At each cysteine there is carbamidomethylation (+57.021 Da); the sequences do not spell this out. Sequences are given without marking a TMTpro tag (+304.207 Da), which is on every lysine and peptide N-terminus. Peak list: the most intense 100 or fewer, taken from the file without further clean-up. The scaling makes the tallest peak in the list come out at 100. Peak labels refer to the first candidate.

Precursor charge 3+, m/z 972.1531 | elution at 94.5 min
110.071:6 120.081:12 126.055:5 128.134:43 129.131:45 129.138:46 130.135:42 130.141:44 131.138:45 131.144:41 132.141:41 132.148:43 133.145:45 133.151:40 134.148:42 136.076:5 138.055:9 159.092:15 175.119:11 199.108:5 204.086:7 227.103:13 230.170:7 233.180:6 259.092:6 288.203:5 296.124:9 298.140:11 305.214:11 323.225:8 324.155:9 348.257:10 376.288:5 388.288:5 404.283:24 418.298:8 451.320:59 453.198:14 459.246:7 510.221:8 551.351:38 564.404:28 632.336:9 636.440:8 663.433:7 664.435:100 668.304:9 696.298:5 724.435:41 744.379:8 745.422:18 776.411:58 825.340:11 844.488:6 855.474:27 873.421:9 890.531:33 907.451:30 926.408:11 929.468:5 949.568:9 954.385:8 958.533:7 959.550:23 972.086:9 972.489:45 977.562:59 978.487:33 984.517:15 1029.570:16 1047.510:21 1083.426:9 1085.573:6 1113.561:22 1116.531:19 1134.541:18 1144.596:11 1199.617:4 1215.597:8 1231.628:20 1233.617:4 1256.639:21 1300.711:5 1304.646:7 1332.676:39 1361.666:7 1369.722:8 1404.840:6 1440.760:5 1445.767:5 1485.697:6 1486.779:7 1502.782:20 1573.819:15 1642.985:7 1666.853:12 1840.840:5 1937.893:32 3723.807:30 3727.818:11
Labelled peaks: 451.320 y1, 564.404 y2, 724.435 y3, 855.474 y4, 984.517 y5, 1113.561 y6, 1485.697 y9, 1840.840 y12, 1937.893 y13, 404.283 b1, 551.351 b2, 664.435 b3, 890.531 b5, 977.562 b6, 1300.711 b9, 1486.779 b11, 959.550 b6-H2O, 376.288 a1, 636.440 a3, 949.568 a6, 199.108 int. PE-CO, 227.103 int. PE, 259.092 int. EE, 324.155 int. PPE, 453.198 int. PPEE, 510.221 int. PPEEG, 696.298 int. PPEEGW, 120.081 immonium F, 159.092 immonium W, 305.214 whole tag, 128.134 reporter, 129.131 reporter, 129.138 reporter, 130.135 reporter, 130.141 reporter, 131.138 reporter, 131.144 reporter, 132.141 reporter, 132.148 reporter, 133.145 reporter, 133.151 reporter, 134.148 reporter
Proposed sequence: VFLPESPPEEGWEEEMCLK
Match probability: 0.99
Modifications: only the fixed ones
Chemical formula: C119[13C]14H202N24[15N]4O40S2
Bonds covered: 15 of 18
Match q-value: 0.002
Protein match: ATP-dependent 6-phosphofructokinase, platelet type (Pfkp, P47860)
Neutral mass: 2913.437 Da
Cleavage: one end was not made by the enzyme
Order taken from the database: P4-E5, P8-E9, W12-E13

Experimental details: Species of origin: Rattus norvegicus. Conditions of this sample: material: hippocampus; time: aged (70 weeks old at start); tmt mix: ethanol gavage and water gavage rats; fraction: 20. Proteins were proteolysed with trypsin. Source instrument: Q Exactive HF.